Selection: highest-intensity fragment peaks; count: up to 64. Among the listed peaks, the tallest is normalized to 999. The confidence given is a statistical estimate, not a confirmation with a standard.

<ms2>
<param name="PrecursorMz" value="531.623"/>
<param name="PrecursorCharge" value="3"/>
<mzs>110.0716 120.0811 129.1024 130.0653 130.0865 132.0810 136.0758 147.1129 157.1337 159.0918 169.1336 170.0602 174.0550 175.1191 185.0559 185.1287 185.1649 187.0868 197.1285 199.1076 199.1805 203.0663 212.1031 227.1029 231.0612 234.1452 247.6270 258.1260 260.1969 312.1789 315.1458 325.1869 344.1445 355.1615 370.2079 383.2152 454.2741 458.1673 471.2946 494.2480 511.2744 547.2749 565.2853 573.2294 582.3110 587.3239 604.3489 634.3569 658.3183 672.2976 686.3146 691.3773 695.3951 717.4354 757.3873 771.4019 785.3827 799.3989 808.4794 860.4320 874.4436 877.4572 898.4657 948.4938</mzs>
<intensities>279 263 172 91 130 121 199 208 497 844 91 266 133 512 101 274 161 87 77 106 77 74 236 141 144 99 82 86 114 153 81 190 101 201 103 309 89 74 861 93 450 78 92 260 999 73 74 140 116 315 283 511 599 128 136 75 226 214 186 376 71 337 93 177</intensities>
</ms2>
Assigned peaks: [(175.1191, "y1 +R"), (312.1789, "y2 +H"), (383.2152, "y3 +A"), (511.2744, "y4 +Q"), (582.3110, "y5 +A"), (695.3951, "y6 +L"), (808.4794, "y7 +L"), (197.1285, "b2 +VP"), (672.2976, "b5 +EQW[Dioxidation]"), (785.3827, "b6 +L"), (898.4657, "b7 +L"), (494.2480, "y4-17"), (247.6270, "y4-17^2"), (565.2853, "y5-17"), (169.1336, "a2"), (757.3873, "a6"), (355.1615, "int. PEQ"), (573.2294, "int. PEQW[Dioxidation]"), (686.3146, "int. PEQW[Dioxidation]L"), (799.3989, "int. PEQW[Dioxidation]LL"), (110.0716, "immonium H"), (159.0918, "immonium W")]
Sequence: VPEQW[Dioxidation]LLLAQAHR - probable, 85% or none of these - unlikely, 15%
PTMs: dioxidation on W5
Formula: C72H113N21O20
Calculated monoisotopic mass: 1591.8471 Da
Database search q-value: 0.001
From protein: Nuclear pore complex protein Nup98-Nup96 (LOC118280944, A0A9R0F2A6)
Protein positions: 1657-1669
Taxon: Spodoptera frugiperda
Neutral mass: 1591.847 Da
Order not shown by the fragments: V1-P2, E3-W5

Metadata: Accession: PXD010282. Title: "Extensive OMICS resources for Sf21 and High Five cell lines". Species listed for the study: Spodoptera frugiperda and Trichoplusia ni. Conditions of this sample: strain: Sf21; material: cells; extract: tryptic peptides, high pH reversed-phase prefractionated; method: MaxQuant Andromeda peak list, HCD FTMS. The peptides come from proteins digested with trypsin. Peaks come from MaxQuant's processed lists, in which most multiply charged fragments are given as 1+.